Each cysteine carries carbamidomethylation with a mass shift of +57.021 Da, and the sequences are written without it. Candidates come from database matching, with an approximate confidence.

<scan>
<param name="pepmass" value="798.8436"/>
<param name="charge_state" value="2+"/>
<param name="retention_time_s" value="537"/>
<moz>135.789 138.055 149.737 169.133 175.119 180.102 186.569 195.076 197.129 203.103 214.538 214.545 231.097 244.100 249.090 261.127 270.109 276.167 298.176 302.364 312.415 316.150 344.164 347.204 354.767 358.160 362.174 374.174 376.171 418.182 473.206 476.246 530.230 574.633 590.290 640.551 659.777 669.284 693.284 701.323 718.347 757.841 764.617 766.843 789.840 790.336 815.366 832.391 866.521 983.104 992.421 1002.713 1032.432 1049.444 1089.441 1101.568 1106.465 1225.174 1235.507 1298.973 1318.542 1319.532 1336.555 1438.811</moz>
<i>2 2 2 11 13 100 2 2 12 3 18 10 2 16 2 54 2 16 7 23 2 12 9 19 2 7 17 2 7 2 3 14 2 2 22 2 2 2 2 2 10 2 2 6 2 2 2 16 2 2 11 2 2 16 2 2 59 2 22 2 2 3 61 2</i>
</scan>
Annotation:
y1: 175.119
y2: 276.167
y3: 347.204
y4: 476.246
y5: 590.290
y6: 718.347
y7: 832.391
y8: 992.421
y9: 1049.444
y10: 1106.465
y11: 1235.507
y12: 1336.555
b2: 261.127
b3: 362.174
y6-NH3: 701.323
y7-NH3: 815.366
y10-NH3: 1089.441
y12-H2O: 1318.542
y12-NH3: 1319.532
y12-H2O++: 659.777
b2-CH4SO: 197.129
b3-CH4SO: 298.176
b3-H2O: 344.164
b4-H2O: 473.206
b5-H2O: 530.230
prec-CH4SO++: 766.843
prec-H2O++: 789.840
int TE-CO: 203.103
int TE: 231.097
int M[Oxidation]T: 249.090
prec-H2O++ iso1: 790.336
Proposed peptide: LM[Oxidation]TEGGCNQNEATR (0.99)
PTMs: oxidation on M2
Monoisotopic mass: 1595.6668 Da
Mass error: +3.7 ppm
Intensity explained: 63%
Precursor neutral mass: 1595.673 Da

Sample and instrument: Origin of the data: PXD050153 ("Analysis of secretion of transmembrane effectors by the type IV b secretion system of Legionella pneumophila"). The biological source of the sample is Legionella pneumophila. The enzyme used for digestion was trypsin. Run on Q Exactive, fragmented with HCD.